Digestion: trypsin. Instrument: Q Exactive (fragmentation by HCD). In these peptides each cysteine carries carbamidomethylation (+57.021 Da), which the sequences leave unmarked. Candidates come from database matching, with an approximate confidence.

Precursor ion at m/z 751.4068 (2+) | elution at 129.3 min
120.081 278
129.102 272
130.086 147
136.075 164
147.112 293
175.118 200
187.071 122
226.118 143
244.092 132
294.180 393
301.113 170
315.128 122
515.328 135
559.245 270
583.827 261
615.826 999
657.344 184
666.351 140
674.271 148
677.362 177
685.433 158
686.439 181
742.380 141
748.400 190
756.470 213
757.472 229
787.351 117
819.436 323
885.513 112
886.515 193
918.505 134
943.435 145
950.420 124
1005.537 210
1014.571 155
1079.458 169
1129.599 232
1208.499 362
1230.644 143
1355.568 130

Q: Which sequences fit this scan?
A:
- LGTPGASVAAGVNLM[Oxidation]K	confident

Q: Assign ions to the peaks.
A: {"y1": 147.112, "y6": 677.362, "y7": 748.400, "y8": 819.436, "y9": 918.505, "y10": 1005.537, "y13": 1230.644, "y13^2+": 615.826, "y14^2+": 666.351, "y1-18": 129.102, "y1-17": 130.086, "y13-64^2+": 583.827, "y14-18^2+": 657.344, "internal PGA": 226.118}

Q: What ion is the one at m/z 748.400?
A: m/z 748.400 is labelled y7, which refers to the last 7 residues (AGVNLMK), charge 1+.